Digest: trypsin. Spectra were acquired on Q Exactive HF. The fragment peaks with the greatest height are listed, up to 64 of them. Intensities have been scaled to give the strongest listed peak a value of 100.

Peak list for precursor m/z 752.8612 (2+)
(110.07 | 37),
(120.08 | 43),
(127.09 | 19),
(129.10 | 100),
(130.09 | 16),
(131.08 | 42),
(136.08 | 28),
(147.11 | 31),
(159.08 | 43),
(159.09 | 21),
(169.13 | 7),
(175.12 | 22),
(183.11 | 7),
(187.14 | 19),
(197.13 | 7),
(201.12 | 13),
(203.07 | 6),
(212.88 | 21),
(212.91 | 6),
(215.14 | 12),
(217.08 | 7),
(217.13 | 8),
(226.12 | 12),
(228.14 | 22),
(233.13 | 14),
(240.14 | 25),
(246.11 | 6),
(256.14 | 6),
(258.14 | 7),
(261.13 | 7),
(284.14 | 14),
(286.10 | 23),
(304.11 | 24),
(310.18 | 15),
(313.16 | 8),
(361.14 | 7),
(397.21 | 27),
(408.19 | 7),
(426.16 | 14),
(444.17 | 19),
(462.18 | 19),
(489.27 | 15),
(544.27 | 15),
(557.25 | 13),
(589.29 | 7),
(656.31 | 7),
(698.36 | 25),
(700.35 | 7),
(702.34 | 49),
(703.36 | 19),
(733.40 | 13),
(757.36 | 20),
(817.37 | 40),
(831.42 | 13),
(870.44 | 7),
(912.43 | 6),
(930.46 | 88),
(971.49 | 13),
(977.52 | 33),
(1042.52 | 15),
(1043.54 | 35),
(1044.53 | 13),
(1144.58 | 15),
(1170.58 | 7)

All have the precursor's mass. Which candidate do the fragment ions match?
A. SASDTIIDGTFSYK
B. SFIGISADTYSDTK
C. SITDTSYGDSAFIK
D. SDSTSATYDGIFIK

Final answer: A, SASDTIIDGTFSYK. Matched ions (b and y): 13 for A, 1 for B, 2 for C and 2 for D.

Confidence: confident
Matched peaks: imm(F) at 120.08; y1-H2O at 129.10; y1-NH3 at 130.09; a2 at 131.08; imm(Y) at 136.08; y1 at 147.11; b2 at 159.08; int. TI-CO at 187.14; int. TI-H2O at 197.13; int. SD at 203.07; int. TI at 215.14; int. DT at 217.08; b3 at 246.11; int. SDT-H2O at 286.10; int. SDT at 304.11; y2 at 310.18; b4 at 361.14; y3 at 397.21; b5-H2O at 444.17; b5 at 462.18; y4 at 544.27; b6-H2O at 557.25; y13-H2O 2+ at 700.35; y6 at 702.34; y7 at 817.37; y8-H2O at 912.43; y8 at 930.46; y9 at 1043.54; y10 at 1144.58